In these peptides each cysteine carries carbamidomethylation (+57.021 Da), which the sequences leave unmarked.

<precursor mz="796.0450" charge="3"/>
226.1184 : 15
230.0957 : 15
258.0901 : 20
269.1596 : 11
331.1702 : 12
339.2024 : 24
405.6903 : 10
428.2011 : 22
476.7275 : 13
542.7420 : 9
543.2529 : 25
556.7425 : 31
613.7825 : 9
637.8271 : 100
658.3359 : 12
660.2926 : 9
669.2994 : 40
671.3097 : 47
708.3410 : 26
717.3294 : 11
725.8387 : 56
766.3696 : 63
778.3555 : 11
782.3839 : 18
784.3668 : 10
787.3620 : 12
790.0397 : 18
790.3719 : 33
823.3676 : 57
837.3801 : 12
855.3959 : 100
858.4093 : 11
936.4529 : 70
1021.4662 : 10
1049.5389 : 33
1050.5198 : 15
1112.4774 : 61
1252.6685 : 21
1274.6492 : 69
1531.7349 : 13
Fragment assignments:
| m/z | ion |
|---|---|
| 226.1184 | QP internal |
| 230.0957 | PC-CO internal |
| 258.0901 | PC internal |
| 269.1596 | y2 |
| 331.1702 | b3 |
| 339.2024 | PQL internal |
| 428.2011 | b8²⁺ |
| 476.7275 | b9²⁺ |
| 543.2529 | b5 |
| 556.7425 | b10²⁺ |
| 637.8271 | y11²⁺ |
| 660.2926 | b12-H2O²⁺ |
| 669.2994 | b12²⁺ |
| 671.3097 | b6 |
| 708.3410 | y6 |
| 717.3294 | b13-NH3²⁺ |
| 725.8387 | b13²⁺ |
| 766.3696 | y13²⁺ |
| 782.3839 | b14²⁺ |
| 790.0397 | prec-H2O³⁺ |
| 790.3719 | prec-NH3³⁺ |
| 823.3676 | y7 |
| 837.3801 | b8-H2O |
| 855.3959 | b8 |
| 858.4093 | y15²⁺ |
| 936.4529 | y8 |
| 1049.5389 | y9 |
| 1112.4774 | b10 |
| 1274.6492 | y11 |
| 1531.7349 | y13 |
Plausible peptides:
* SSRPDQPSPCPQLLDSQSHHL	0.99
PTMs: only the fixed ones
Theoretical neutral mass: 2385.1132 Da
Mass error: +0.0 ppm
Share of listed intensity explained: 90%
Bond coverage: 11 of 20
Residues the ladder does not order: S1-R3, P4-D5, P7-S8, P11-Q12, S16-H19, H20-L21

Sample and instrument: Sample details: run type: standard. Fragmentation used: HCD. The sample consists of synthetic peptides.